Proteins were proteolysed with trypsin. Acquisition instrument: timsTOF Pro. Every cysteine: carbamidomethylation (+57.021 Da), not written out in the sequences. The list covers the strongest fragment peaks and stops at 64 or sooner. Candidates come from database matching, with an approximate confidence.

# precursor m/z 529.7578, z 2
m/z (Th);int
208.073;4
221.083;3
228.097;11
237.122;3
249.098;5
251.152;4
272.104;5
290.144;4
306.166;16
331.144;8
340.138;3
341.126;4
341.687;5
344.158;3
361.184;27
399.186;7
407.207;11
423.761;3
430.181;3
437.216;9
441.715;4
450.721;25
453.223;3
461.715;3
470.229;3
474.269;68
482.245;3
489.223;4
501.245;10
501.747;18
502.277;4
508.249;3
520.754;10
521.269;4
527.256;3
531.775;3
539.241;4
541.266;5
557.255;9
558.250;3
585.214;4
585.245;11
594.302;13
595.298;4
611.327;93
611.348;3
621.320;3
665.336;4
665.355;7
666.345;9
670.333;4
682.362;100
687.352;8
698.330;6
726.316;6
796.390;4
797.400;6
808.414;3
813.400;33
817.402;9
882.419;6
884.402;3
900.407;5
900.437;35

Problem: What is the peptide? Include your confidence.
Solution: GTSMAHLADR
Assignment confidence: 99%

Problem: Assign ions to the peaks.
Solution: 228.10 b3-H2O | 251.15 int. HL | 290.14 y2 | 306.17 y5²⁺ | 341.69 y6²⁺ | 344.16 y3-NH3 | 361.18 y3 | 407.21 y7²⁺ | 430.18 b5-H2O | 437.22 int. HLAD | 441.72 y8-H2O²⁺ | 450.72 y8²⁺ | 474.27 y4 | 501.25 y9²⁺ | 520.75 precursor-H2O²⁺ | 585.25 b6 | 594.30 y5-NH3 | 611.33 y5 | 665.34 y6-NH3 | 670.33 a7 | 682.36 y6 | 698.33 b7 | 813.40 y7 | 882.42 y8-H2O | 884.40 b9 | 900.44 y8

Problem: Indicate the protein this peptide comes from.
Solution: Radical SAM core domain-containing protein (EDS130_LOCUS11512, A0A814C2F1, Adineta ricciae), residues 312 to 321 (other genes whose proteins hold it: 6).

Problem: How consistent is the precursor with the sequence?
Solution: With a calculated m/z of 529.7560, the error comes to +3.4 ppm.

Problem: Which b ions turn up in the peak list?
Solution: b6, b7 and b9.

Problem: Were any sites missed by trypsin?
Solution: No missed sites.